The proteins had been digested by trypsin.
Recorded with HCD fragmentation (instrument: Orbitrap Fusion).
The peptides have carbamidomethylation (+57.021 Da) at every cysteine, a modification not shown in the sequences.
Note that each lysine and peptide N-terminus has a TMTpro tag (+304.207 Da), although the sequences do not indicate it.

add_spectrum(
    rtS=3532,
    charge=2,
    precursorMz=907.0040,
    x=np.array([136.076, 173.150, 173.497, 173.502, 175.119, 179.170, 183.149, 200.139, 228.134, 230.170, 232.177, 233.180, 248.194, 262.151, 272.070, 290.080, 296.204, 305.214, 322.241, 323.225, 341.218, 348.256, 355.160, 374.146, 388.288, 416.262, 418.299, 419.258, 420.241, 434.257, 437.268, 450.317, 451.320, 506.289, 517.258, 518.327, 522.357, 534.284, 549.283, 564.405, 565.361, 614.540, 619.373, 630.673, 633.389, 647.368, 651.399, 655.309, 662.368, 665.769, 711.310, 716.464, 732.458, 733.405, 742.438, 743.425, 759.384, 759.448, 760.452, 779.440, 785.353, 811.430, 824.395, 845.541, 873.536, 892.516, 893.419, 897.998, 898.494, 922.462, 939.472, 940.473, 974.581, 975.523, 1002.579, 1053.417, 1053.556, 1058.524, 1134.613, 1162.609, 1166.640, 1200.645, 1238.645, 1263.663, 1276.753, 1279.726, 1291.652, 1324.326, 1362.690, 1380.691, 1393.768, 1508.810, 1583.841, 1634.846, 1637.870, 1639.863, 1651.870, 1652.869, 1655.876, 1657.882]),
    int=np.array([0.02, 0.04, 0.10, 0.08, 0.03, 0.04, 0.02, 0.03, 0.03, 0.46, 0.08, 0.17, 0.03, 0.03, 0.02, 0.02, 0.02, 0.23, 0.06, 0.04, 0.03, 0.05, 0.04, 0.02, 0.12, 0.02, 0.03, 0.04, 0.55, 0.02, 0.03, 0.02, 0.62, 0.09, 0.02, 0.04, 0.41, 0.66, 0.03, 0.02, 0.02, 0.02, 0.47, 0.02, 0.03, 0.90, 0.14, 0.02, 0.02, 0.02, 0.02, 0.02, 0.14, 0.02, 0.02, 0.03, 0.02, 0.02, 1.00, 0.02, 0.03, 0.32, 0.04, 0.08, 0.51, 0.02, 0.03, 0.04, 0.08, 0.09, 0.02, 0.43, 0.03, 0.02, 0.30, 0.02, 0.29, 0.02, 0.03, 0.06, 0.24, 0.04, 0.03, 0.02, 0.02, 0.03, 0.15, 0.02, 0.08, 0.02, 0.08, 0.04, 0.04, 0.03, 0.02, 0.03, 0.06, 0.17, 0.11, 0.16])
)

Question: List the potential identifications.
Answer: DNILIECEAK (0.99)

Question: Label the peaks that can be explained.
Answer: int. NI-CO at 200.139 | int. NI at 228.134 | int. EC-H2O at 272.070 | int. EC at 290.080 | cleaved tag at 305.214 | int. NIL at 341.218 | b_1 at 420.241 | y_1 at 451.320 | a_2 at 506.289 | b_2-NH3 at 517.258 | y_2 at 522.357 | b_2 at 534.284 | a_3 at 619.373 | y_3-H2O at 633.389 | b_3 at 647.368 | y_3 at 651.399 | a_4 at 732.458 | b_4-H2O at 742.438 | b_4-NH3 at 743.425 | b_4 at 760.452 | y_4 at 811.430 | a_5 at 845.541 | b_5 at 873.536 | parent-H2O++ at 897.998 | parent-NH3++ at 898.494 | y_5-H2O at 922.462 | y_5 at 940.473 | a_6 at 974.581 | b_6 at 1002.579 | y_6 at 1053.556 | a_7 at 1134.613 | b_7 at 1162.609 | y_7 at 1166.640 | a_8 at 1263.663 | y_8 at 1279.726 | b_8 at 1291.652 | b_9 at 1362.690 | y_9 at 1393.768

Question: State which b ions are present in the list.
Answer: b1, b2, b3, b4, b5, b6, b7, b8 and b9.

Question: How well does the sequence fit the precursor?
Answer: With a calculated m/z of 907.0047, the error comes to -0.8 ppm.

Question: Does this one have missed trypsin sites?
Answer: None were missed.

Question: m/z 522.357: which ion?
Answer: You are looking at y_2 at m/z 522.357, which corresponds to the last 2 residues (AK), charge 1+.